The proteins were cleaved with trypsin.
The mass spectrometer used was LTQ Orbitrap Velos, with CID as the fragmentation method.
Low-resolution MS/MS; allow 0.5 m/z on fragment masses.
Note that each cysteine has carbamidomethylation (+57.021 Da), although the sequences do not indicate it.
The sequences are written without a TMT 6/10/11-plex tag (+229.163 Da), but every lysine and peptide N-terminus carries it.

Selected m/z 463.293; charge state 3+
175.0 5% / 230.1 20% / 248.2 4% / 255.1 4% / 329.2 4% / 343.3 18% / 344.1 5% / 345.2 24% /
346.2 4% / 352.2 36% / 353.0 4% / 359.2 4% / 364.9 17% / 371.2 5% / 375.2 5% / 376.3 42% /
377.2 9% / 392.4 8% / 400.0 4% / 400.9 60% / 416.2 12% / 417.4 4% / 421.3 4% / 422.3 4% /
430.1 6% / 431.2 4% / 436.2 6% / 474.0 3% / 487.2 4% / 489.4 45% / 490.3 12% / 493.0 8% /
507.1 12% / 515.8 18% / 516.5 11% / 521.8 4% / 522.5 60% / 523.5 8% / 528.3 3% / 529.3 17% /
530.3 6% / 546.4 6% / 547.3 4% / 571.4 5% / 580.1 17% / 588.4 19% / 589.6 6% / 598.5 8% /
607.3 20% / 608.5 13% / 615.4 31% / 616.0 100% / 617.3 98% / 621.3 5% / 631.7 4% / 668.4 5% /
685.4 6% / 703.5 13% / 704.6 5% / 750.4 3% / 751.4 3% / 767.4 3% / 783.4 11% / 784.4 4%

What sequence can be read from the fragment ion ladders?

Given a precursor m/z of 463.293 and a charge of 3+, the neutral mass equals 1386.857 Da.

Take water plus a proton (19.018) as the start and read the y series from the C-terminus:
y1 376.3: +357.3 = K(+229.16)
y2 489.4: +113.1 = L/I
y3 588.4: +99.0 = V
y4 703.5: +115.1 = D
Going from the last y ion to the whole peptide (MH+): 684.4 = a stretch of undetermined residues

Starting from a proton (1.007), the b series reads from the N-terminus:
b1 345.2: +344.2 = D with the terminal +229.16
b2 416.2: +71.0 = A
b3 529.3: +113.1 = L/I
b4 685.4: +156.1 = R

The match is DALRDVLK (calculated mass 1386.860 Da). Telling L from I takes more than these masses.

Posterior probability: 99%
Ion assignments: 343.3 (b4++ or y4-H2O++), 345.2 (b1), 352.2 (y4++), 359.2 (y1-NH3), 376.3 (y1), 377.2 (y1 13C), 400.9 (b5++), 416.2 (b2), 417.4 (b2 13C), 489.4 (y2), 490.3 (y2 13C), 507.1 (b7++), 522.5 (y7++), 529.3 (b3), 530.3 (b3 13C), 571.4 (y3-NH3), 588.4 (y3), 589.6 (y3 13C), 685.4 (b4), 703.5 (y4), 704.6 (y4 13C), 783.4 (b5-NH3), 784.4 (b5-NH3 13C)